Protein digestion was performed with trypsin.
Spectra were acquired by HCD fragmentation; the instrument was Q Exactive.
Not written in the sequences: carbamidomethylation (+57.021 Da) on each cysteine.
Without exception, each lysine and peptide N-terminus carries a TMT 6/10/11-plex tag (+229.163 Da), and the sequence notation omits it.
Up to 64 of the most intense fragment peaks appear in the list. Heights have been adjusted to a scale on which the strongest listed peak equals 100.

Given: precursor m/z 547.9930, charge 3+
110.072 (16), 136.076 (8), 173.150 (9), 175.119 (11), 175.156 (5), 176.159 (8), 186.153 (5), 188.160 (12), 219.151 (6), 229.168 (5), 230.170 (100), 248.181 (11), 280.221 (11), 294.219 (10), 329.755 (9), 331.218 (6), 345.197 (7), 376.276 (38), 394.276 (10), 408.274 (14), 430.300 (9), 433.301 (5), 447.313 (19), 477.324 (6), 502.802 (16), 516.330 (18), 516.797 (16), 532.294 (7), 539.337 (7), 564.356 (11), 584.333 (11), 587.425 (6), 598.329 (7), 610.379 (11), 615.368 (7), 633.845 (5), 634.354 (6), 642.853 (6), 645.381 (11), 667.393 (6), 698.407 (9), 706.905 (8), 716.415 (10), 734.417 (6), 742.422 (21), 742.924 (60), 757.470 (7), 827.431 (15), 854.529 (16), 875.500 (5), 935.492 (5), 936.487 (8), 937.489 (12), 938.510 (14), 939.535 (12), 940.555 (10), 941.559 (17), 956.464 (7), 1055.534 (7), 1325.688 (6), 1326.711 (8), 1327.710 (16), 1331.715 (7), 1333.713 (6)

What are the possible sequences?
  KVEGCYAK 0.99

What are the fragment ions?
376.276 [y1]; 447.313 [y2]; 610.379 [y3]; 827.431 [y5]; 956.464 [y6]; 1055.534 [y7]; 587.425 [b1]; 294.219 [b1++]; 408.274 [b3++]; 516.797 [b5++]; 598.329 [b6++]; 633.845 [b7++]; 136.076 [imm Y]; 230.170 [whole tag]

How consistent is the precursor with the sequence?
m/z calculated: 547.9916. Resulting error: +2.6 ppm.

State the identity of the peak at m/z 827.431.
You are looking at y5 at m/z 827.431, which corresponds to the last 5 residues (GCYAK), charge 1+.

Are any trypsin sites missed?
1, located after K1.

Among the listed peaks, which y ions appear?
y1, y2, y3, y5, y6 and y7.